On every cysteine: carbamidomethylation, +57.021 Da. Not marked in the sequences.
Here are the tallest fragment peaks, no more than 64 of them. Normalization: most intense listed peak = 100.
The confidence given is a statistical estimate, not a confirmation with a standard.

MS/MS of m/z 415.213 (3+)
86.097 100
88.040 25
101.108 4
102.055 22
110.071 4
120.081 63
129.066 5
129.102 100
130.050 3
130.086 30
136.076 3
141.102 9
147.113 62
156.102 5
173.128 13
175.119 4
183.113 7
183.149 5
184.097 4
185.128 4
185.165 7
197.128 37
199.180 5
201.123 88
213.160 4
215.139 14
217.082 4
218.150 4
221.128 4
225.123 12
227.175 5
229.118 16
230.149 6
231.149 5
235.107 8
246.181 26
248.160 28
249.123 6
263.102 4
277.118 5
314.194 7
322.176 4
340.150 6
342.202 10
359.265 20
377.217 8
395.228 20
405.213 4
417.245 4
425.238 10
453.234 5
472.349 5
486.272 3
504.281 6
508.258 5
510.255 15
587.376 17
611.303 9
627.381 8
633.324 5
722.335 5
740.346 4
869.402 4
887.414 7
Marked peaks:
y1 +K: 147.113
y2 +T: 248.160
y3 +F: 395.228
y4 +D: 510.255
y5 +T: 611.303
y6 +E: 740.346
y7 +F: 887.414
y8++ +K: 508.258
b2 +DL: 229.118
b4 +KF: 504.281
b5 +E: 633.324
y1-H2O: 129.102
y1-NH3: 130.086
y2-H2O: 230.149
y3-H2O: 377.217
y6-H2O: 722.335
y7-H2O: 869.402
b4-H2O: 486.272
a1: 88.040
a2: 201.123
int(TD): 217.082
int(FT-CO): 221.128
int(DF-CO): 235.107
int(FT): 249.123
int(DF): 263.102
int(FE): 277.118
int(KFE): 405.213
immonium L/I: 86.097
immonium K: 101.108
immonium E: 102.055
immonium F: 120.081
Assignment: DLKFETDFTK, 99%
Molecular formula: C57H86N12O19 | Monoisotopic mass: 1242.6132 Da | Matched intensity: 71% | Bond coverage: 8 of 9 | Protein: Inosine-5'-monophosphate dehydrogenase (guaB, C7GAD8) | Position in protein: 137-146 | Order taken from the database: D1-L2

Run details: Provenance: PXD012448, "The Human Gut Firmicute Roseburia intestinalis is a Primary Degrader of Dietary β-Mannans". Species: Roseburia intestinalis L1-82. Sample details: strain: L1-82; genome: PRJNA30005; medium: YCFA with 0.5% glucose; time: mid-exponential phase. Protein digestion was performed with trypsin. Note that the data were acquired on Q Exactive with HCD fragmentation.